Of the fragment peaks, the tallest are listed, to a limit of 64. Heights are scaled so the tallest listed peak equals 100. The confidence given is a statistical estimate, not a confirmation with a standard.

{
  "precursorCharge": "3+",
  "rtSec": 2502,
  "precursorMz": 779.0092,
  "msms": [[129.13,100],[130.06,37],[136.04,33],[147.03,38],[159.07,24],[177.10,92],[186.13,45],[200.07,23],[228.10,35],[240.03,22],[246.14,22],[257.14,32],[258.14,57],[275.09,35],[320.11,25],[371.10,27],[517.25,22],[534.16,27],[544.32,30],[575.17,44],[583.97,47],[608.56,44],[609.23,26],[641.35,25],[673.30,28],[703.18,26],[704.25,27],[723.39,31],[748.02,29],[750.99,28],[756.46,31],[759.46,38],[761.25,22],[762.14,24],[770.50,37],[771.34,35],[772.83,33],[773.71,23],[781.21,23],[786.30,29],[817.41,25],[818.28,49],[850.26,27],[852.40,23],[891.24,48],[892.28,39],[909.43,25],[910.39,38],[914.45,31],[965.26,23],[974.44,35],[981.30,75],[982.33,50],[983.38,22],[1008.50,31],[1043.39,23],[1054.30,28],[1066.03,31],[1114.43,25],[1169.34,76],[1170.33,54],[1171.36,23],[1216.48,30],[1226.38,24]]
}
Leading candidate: (cam)-FDEGRNDYDGKYDADEIQK (confidence 0.70); else FD(cam)EGRNDYDGKYDADEIQK (confidence 0.10); else anything else (confidence 0.20)
Too few site-determining ions to place the modification firmly.
Precursor neutral mass: 2334.006 Da
Interpreted peaks, taking the likeliest candidate: 147.03 (y1); 275.09 (y2); 517.25 (y4); 703.18 (y6); 818.28 (y7); 981.30 (y8); 583.97 (y10++); 641.35 (y11++); 1008.50 (y17++); 1066.03 (y18++); 320.11 (b2); 891.24 (b7); 1054.30 (b8); 1169.34 (b9); 1226.38 (b10); 759.46 (b12++); 852.40 (b14++); 974.44 (b16++); 257.14 (y2-H2O); 371.10 (y3-NH3); 965.26 (b16-H2O++); 177.10 (a1); 772.83 (p-H2O+++); 136.04 (imm. Y); 982.33 (y8 13C); 1170.33 (b9 13C)

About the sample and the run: Source species: Exaiptasia diaphana. Recorded for this sample: material: host tissue fraction (symbionts removed). Proteins were subjected to digestion with trypsin. Measured on Orbitrap Fusion Lumos (HCD). Fragment masses are of low resolution, good to about 0.5 m/z.